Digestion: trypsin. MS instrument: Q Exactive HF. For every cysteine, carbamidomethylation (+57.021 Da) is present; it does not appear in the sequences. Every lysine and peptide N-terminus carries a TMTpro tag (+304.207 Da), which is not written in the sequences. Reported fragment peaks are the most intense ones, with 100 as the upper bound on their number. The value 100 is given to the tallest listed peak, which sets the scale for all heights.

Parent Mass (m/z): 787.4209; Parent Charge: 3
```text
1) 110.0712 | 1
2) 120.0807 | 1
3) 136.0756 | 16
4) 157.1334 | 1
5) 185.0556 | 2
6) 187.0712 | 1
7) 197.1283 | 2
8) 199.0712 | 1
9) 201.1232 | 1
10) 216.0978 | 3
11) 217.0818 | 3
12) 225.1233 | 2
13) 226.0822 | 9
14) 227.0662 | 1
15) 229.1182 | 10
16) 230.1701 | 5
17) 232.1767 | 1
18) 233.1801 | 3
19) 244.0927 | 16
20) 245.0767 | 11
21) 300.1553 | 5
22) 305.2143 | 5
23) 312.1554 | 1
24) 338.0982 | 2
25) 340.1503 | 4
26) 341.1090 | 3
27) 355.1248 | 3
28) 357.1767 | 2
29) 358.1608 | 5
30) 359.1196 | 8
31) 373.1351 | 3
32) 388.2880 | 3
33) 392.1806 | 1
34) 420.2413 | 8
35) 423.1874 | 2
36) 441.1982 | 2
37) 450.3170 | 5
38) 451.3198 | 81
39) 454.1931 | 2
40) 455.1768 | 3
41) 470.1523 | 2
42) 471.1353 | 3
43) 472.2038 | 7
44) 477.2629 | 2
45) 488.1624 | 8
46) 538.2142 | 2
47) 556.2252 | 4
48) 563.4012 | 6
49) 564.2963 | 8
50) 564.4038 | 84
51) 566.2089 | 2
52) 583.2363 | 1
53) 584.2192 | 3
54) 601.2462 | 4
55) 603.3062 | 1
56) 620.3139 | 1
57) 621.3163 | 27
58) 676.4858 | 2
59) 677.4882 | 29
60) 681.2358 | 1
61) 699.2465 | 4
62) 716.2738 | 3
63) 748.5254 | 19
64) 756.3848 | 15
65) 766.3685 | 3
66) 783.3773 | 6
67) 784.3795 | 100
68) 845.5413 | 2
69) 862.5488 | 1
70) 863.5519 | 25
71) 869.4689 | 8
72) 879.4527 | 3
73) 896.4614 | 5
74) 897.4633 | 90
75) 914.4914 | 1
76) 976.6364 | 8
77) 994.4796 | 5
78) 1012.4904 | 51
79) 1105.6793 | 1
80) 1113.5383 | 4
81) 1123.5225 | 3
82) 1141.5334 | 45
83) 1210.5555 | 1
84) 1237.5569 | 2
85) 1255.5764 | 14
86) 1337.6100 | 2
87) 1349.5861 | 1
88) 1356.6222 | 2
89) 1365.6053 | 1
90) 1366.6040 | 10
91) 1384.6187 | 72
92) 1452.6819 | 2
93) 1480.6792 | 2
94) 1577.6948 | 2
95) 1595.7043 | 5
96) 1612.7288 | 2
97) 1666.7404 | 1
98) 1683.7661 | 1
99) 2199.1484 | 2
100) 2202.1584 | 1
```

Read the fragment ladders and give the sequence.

At charge 3+, a precursor m/z of 787.4209 gives a neutral mass of 2359.241 Da.

y series (read from the C-terminus; start 19.018, water plus a proton):
y1 451.3198: +432.3020 = K(+304.21)
y2 564.4038: +113.0840 = L/I
y3 677.4882: +113.0844 = L/I
y4 748.5254: +71.0372 = A
y5 863.5519: +115.0265 = D
y6 976.6364: +113.0845 = L/I
y7 1105.6793: +129.0429 = E
The gap from the last y ion to the whole peptide (MH+) is 1254.57, which corresponds to a gap of unknown composition

Start at 1.007 (a proton) and follow the b series from the N-terminus:
b1 420.2413: +419.2340 = D with the terminal +304.21
b2 477.2629: +57.0216 = G
b3 564.2963: +87.0334 = S
b4 621.3163: +57.0200 = G
b5 784.3795: +163.0632 = Y
b6 897.4633: +113.0838 = L/I
b7 1012.4904: +115.0271 = D
b8 1141.5334: +129.0430 = E
b9 1255.5764: +114.0430 = N
b10 1384.6187: +129.0423 = E
b12 1612.7288: +228.1101 = a gap (could be D + L/I, or E + V, or M + P, in either order)
b13 1683.7661: +71.0373 = A
What is left from the last b ion to MH+ less water: 658.47 = a gap of unknown composition

Result: DGSGYIDENELDALLK, 2359.240 Da (calculated). Telling L from I takes more than these masses.

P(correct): 99%
Interpreted peaks: {"784.3795": "b5", "897.4633": "b6", "564.4038": "y2", "451.3198": "y1", "1384.6187": "b10", "1012.4904": "b7", "1141.5334": "b8", "677.4882": "y3", "621.3163": "b4", "863.5519": "y5", "748.5254": "y4", "136.0756": "imm. Y", "244.0927": "internal-EN", "756.3848": "a5", "1255.5764": "b9", "245.0767": "internal-DE", "229.1182": "internal-ID", "1366.6040": "b10-H2O", "226.0822": "internal-EN-H2O", "564.2963": "b3", "976.6364": "y6", "359.1196": "internal-DEN", "420.2413": "b1", "488.1624": "internal-DENE", "869.4689": "a6", "472.2038": "internal-IDEN", "994.4796": "b7-H2O", "305.2143": "whole tag", "358.1608": "internal-IDE", "300.1553": "internal-LDA", "1595.7043": "b12-NH3", "340.1503": "internal-IDE-H2O", "1113.5383": "a8", "766.3685": "b5-H2O", "216.0978": "internal-EN-CO", "1123.5225": "b8-H2O", "217.0818": "internal-DE-CO", "355.1248": "internal-ENE-H2O", "341.1090": "internal-DEN-H2O", "879.4527": "b6-H2O", "373.1351": "internal-ENE", "357.1767": "internal-NEL", "477.2629": "b2", "1237.5569": "b9-H2O", "1356.6222": "a10", "1612.7288": "b12", "845.5413": "y5-H2O", "1480.6792": "b11-NH3", "603.3062": "b4-H2O", "1683.7661": "b13", "201.1232": "internal-ID-CO", "1105.6793": "y7", "187.0712": "internal-DA", "227.0662": "internal-DE-H2O", "1666.7404": "b13-NH3", "392.1806": "internal-YID"}